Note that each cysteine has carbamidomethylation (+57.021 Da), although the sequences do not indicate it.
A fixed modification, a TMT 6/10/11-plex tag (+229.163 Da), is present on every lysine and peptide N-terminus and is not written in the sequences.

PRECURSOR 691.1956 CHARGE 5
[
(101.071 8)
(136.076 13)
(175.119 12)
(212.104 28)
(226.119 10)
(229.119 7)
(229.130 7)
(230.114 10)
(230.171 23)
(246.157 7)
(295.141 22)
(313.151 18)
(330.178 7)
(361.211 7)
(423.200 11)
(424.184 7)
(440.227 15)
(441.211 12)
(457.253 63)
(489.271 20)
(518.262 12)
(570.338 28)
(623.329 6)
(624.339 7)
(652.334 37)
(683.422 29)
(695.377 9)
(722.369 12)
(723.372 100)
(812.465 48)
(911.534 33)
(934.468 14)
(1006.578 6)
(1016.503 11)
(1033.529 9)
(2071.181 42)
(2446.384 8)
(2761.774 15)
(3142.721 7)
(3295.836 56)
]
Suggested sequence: CATSKPAFFAEKLHQAMKGVGTR, 0.60
Observed mass: 3450.942 Da
Peak identities: 175.119 y1 +R, 489.271 y5, 2446.384 y18, 1006.578 b5, 101.071 immonium Q, 230.171 whole tag

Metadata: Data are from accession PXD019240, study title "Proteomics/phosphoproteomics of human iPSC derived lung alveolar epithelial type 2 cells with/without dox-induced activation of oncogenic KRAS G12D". The sample derives from Homo sapiens. Sample details: strain: iPSC line with NKX2-1 GFP and SFTPC tdTomato reporters; material: iPSC-derived alveolar epithelial type 2 cells; genotype: doxycycline-inducible KRAS G12D in AAVS1; extract: whole proteome; tmt mix: doxycycline vs vehicle. Protease: trypsin. Instrument used: Q Exactive HF-X. Peaks come from MaxQuant's processed lists, in which most multiply charged fragments are given as 1+.